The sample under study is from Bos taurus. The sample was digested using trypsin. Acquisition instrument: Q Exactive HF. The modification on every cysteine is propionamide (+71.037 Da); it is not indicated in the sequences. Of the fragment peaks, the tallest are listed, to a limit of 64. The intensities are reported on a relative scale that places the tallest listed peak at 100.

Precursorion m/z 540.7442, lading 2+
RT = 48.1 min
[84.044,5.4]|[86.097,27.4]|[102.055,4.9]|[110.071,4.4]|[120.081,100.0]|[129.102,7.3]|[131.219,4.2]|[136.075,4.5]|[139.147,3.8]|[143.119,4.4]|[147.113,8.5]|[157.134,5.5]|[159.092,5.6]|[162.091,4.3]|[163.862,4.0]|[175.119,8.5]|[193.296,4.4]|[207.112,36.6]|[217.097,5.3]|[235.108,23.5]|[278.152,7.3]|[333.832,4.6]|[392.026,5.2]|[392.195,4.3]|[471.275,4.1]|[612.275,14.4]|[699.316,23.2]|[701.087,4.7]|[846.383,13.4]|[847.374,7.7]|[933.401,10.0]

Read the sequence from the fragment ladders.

The precursor has m/z 540.7442 and charge 2+, which gives a neutral mass of 1079.474 Da.

The y-ion series, read from the C-terminus, with a start of 19.018 (water plus a proton):
y1 147.113: +128.095 = K
y2 278.152: +131.039 = M
y3 392.195: +114.043 = N
y5 612.275: +220.080 = a gap that fits G + Y (order open)
y6 699.316: +87.041 = S
y7 846.383: +147.067 = F
y8 933.401: +87.018 = S
Going from the last y ion to the whole peptide (MH+): 147.08 = F

That gives FSFS(220.080 Da)NMK; these steps do not settle the rest.

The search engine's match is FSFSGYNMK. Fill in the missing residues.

Gap 220.080 -> GY (220.085)
Total: 1079.475 Da calculated, 1079.474 Da from the precursor.

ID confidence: 99%
Assignments:
y1 147.113
y2 278.152
y3 392.195
y5 612.275
y6 699.316
y7 846.383
y8 933.401
b2 235.108
y1-H2O 129.102
b2-H2O 217.097
a2 207.112
F immonium 120.081
Y immonium 136.075